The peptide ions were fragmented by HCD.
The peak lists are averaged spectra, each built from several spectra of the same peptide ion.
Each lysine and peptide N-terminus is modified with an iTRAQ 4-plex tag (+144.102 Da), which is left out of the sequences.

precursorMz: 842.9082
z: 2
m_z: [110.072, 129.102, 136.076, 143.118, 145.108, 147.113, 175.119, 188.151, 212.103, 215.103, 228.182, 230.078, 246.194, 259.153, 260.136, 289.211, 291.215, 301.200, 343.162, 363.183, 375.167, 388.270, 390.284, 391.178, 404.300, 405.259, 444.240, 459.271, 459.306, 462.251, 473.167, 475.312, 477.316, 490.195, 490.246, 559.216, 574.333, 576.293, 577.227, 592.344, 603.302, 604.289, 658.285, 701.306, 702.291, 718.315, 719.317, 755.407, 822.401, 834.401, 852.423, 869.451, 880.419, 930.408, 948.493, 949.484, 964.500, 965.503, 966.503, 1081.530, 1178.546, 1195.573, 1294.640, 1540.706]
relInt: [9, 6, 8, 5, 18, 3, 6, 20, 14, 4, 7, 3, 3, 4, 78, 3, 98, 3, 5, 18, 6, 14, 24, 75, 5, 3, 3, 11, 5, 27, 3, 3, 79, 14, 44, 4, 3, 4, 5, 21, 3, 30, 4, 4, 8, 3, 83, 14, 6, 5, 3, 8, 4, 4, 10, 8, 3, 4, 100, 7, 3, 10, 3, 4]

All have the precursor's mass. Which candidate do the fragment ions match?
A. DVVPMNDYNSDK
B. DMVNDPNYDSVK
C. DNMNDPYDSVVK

B, sequence DMVNDPNYDSVK. b and y ions with a match: 2 for A, 16 for B and 3 for C.

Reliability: near certain
Annotated peaks:
m/z 291.215: y1
m/z 390.284: y2
m/z 477.316: y3
m/z 592.344: y4
m/z 755.407: y5
m/z 869.451: y6
m/z 966.503: y7
m/z 1081.530: y8
m/z 1195.573: y9
m/z 1294.640: y10
m/z 260.136: b1
m/z 391.178: b2
m/z 490.246: b3
m/z 604.289: b4
m/z 719.317: b5
m/z 930.408: b7
m/z 459.306: y3-H2O
m/z 574.333: y4-H2O
m/z 852.423: y6-NH3
m/z 948.493: y7-H2O
m/z 949.484: y7-NH3
m/z 1178.546: y9-NH3
m/z 701.306: b5-H2O
m/z 702.291: b5-NH3
m/z 363.183: a2
m/z 462.251: a3
m/z 576.293: a4
m/z 834.401: prec-NH3^2+
m/z 212.103: PN internal
m/z 230.078: ND internal
m/z 375.167: PNY internal
m/z 490.195: DPNY internal
m/z 577.227: PNYDS internal
m/z 136.076: Y immonium
m/z 145.108: intact tag